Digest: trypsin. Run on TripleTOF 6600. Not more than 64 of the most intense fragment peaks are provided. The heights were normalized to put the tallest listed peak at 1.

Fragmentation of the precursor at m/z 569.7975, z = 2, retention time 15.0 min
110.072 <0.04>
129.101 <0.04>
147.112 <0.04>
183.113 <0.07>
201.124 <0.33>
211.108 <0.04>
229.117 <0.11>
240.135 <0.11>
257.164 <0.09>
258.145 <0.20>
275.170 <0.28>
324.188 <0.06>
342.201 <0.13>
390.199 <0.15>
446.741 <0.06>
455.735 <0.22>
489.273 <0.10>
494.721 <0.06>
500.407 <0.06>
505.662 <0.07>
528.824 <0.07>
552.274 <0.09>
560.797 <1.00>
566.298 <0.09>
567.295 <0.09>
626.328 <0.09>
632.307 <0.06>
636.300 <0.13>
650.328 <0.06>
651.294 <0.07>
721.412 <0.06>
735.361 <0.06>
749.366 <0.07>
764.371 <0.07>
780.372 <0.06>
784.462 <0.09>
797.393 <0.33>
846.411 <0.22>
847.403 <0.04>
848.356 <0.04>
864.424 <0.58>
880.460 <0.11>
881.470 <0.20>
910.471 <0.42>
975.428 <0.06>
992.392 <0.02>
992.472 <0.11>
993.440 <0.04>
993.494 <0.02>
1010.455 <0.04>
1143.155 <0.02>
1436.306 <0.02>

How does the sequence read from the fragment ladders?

Precursor: m/z 569.7975; charge: 2+; neutral mass: 1137.580 Da.

From the C-terminus, the y series, with water plus one proton (19.018) as its origin:
y1 147.112: +128.094 = K
y2 275.170: +128.058 = Q
y3 390.199: +115.029 = D
y4 489.273: +99.074 = V
y5 626.328: +137.055 = H
y7 797.393: +171.065 = a gap (could be G + N, in either order)
y8 910.471: +113.078 = L/I
Remaining mass between the last y ion and MH+: 228.12 = a gap (could be D + L/I, or E + V, in either order)

The b ladder begins at 1.007 (a proton) and is read from the N-terminus:
b2 229.117: +228.110 = a gap (could be D + L/I, or E + V, or M + P, in either order)
b3 342.201: +113.084 = L/I
b 650.328: +308.127 = residues left unassigned
b 864.424: +214.096 = a gap (could be D + V, in either order)
b 992.472: +128.048 = Q
Remaining mass between the last b ion and MH+ - H2O: 128.11 = K

Partial sequence: [228.110]L[171.065]HVDQK. Each L may be isoleucine.

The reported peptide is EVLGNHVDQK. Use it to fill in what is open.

228.110 Da is EV, whose residues add up to 228.111.
171.065 Da is GN, whose residues add up to 171.064.
Total: 1137.578 Da calculated, 1137.580 Da from the precursor.

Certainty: firm, 99%
Ions assigned: immonium H (110.072); y1-H2O (129.101); y1 (147.112); a2 (201.124); b2-H2O (211.108); b2 (229.117); y2-NH3 (258.145); y2 (275.170); b3-H2O (324.188); b3 (342.201); y3 (390.199); y8-H2O 2+ (446.741); y8 2+ (455.735); y4 (489.273); precursor-H2O 2+ (560.797); y5 (626.328); b6-H2O (632.307); b6 (650.328); y7-NH3 (780.372); y7 (797.393); b8-H2O (846.411); b8-NH3 (847.403); b8 (864.424); y8 (910.471); b9 (992.472)